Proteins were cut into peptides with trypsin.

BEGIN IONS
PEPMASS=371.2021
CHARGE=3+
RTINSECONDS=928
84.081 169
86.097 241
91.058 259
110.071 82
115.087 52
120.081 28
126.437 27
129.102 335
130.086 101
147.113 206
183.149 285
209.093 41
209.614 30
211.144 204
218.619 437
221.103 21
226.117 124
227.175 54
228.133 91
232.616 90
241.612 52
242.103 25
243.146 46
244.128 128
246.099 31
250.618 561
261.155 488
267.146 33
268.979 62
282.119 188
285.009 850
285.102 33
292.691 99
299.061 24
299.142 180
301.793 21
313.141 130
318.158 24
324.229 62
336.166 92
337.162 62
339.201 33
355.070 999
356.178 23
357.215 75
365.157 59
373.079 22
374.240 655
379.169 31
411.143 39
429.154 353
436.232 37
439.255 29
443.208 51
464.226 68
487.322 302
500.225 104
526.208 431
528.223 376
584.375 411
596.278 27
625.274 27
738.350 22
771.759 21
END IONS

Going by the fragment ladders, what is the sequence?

With a charge of 3+, the precursor at m/z 371.2021 amounts to 1110.584 Da as a neutral molecule.

y series from the C-terminal end, starting value H2O + H+ (19.018):
y1 147.113: +128.095 = K
y2 261.155: +114.042 = N
y3 374.240: +113.085 = L/I
y4 487.322: +113.082 = L/I
y5 584.375: +97.053 = P
Between the last y ion and the whole peptide (MH+): 527.22 = unidentified residues

b ions in order from the N-terminus, measured from a proton (1.007):
b(n) 282.119: +281.112 = unidentified residues
b(n) 429.154: +147.035 = M(+15.99)
b(n) 528.223: +99.069 = V
b(n) 625.274: +97.051 = P

Partial sequence: [gap 281.112]M(+15.99)VPLLNK. Each L may be isoleucine.

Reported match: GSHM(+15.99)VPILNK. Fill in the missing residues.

GSH weighs 281.112, for the gap of 281.112.
The whole peptide comes to 1110.586 Da, against 1110.584 measured.

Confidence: 0.99
Interpreted peaks: 147.11 (y1), 261.16 (y2), 374.24 (y3), 487.32 (y4), 584.38 (y5), 292.69 (y5++), 282.12 (b3), 429.15 (b4), 528.22 (b5), 625.27 (b6), 313.14 (b6++), 129.10 (y1-H2O), 130.09 (y1-NH3), 243.15 (y2-H2O), 244.13 (y2-NH3), 357.22 (y3-NH3), 365.16 (b4-CH4SO), 411.14 (b4-H2O), 464.23 (b5-CH4SO), 500.23 (a5), 324.23 (int. PIL), 84.08 (imm K-NH3), 86.10 (imm L/I), 110.07 (imm H)